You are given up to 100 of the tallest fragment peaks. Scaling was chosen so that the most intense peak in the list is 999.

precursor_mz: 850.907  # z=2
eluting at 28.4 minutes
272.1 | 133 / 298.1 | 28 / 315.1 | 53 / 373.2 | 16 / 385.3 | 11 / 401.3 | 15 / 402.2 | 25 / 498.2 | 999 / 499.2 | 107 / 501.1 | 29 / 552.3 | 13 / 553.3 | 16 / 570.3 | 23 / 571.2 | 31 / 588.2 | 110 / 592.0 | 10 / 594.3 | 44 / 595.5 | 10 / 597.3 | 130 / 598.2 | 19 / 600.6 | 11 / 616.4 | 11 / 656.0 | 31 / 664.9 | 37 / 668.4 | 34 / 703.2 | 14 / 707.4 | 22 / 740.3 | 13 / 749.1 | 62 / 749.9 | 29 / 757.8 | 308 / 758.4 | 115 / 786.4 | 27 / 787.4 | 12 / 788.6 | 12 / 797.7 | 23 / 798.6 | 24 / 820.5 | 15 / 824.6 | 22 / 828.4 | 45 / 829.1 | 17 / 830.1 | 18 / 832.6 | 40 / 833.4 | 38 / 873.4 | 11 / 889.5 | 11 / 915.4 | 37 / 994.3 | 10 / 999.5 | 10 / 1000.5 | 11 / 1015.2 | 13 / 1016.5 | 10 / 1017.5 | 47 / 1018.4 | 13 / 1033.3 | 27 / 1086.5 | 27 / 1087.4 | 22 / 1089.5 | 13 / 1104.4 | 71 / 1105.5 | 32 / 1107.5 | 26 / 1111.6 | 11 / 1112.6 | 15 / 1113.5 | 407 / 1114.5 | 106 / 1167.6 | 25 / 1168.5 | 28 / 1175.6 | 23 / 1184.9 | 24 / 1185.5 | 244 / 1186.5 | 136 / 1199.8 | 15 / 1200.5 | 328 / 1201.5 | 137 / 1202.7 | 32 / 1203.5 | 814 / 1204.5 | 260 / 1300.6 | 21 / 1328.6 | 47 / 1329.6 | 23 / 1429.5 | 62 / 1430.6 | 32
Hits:
1) SVWQSPTSC[+57.0215]AVPEPR [0.99]
Molecular formula: C73H113N21O24S
Calculated mass: 1699.7988 Da
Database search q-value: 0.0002
Neutral mass: 1699.799 Da
Peak annotations:
272.1 y2+
498.2 y4+
499.2 y4+ iso1
501.1 b4+
570.3 b5-H2O+
571.2 b5-NH3+
588.2 b5+
597.3 y5+
598.2 y5+ iso1
664.9 y12++
757.8 y13++
786.4 b7+
787.4 b7+ iso1
828.4 y7+
873.4 b8+
915.4 y8+
1033.3 b9+
1086.5 b10-H2O+
1104.4 b10+
1105.5 b10+ iso1
1113.5 y10+
1114.5 y10+ iso1
1175.6 a11+
1185.5 b11-H2O+
1200.5 y11+
1201.5 y11+ iso1
1203.5 b11+
1204.5 b11+ iso1
1300.6 b12+
1328.6 y12+
1329.6 y12+ iso1
1429.5 b13+
1430.6 b13+ iso1

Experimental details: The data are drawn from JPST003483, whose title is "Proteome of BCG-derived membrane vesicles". This one is from Mycobacterium tuberculosis variant bovis BCG. Sample details: strain: BCG; material: membrane vesicles; extract: SDS-PAGE in-gel tryptic digest. For digestion, trypsin was used. Run on LTQ Orbitrap Velos Pro. Fragment masses are of low resolution, good to about 0.5 m/z.